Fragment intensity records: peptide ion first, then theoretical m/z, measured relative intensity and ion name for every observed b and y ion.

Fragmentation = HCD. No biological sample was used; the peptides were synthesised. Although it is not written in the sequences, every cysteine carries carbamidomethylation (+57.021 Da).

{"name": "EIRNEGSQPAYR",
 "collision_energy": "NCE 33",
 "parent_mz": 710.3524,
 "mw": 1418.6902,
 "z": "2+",
 "masses": [175.119, 243.134, 338.182, 399.235, 457.720, 506.272, 513.278, 541.765, 589.289, 634.331, 642.321, 645.831, 699.342, 721.363, 778.384, 786.374, 907.427, 914.433, 1021.470, 1082.522, 1245.586],
 "heights": [22, 3, 3, 7, 1, 19, 3, 2, 5, 4, 9, 100, 1, 3, 25, 3, 6, 19, 17, 6, 9],
 "ion": ["y1", "b2", "y2", "b3", "b8++", "y4", "b4", "b10++", "y10++", "y5", "b5", "y11++", "b6", "y6", "y7", "b7", "y8", "b8", "y9", "b10", "b11"]}

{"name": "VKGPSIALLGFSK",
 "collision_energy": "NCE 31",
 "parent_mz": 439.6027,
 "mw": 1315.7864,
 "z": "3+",
 "masses": [147.113, 228.171, 234.145, 276.163, 291.684, 327.203, 332.705, 381.213, 438.235, 440.287, 469.277, 551.319, 582.361, 609.366, 653.398, 664.403, 735.440, 766.482, 936.588],
 "heights": [12, 3, 40, 6, 2, 7, 2, 15, 100, 7, 12, 81, 27, 5, 41, 45, 26, 26, 1],
 "ion": ["y1", "b2", "y2", "y5++", "b6++", "b7++", "y6++", "y3", "y4", "b9++", "b5", "y5", "b6", "y12++", "b7", "y6", "y7", "b8", "b10"]}

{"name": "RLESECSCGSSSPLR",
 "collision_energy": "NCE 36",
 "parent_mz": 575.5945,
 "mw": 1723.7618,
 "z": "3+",
 "masses": [175.119, 193.132, 270.192, 385.256, 399.235, 472.288, 486.267, 559.320, 615.310, 646.352, 703.373, 775.340, 862.372, 863.404, 950.436],
 "heights": [18, 5, 3, 22, 21, 19, 20, 43, 68, 29, 100, 19, 15, 31, 13],
 "ion": ["y1", "y3++", "b2", "y3", "b3", "y4", "b4", "y5", "b5", "y6", "y7", "b6", "b7", "y8", "y9"]}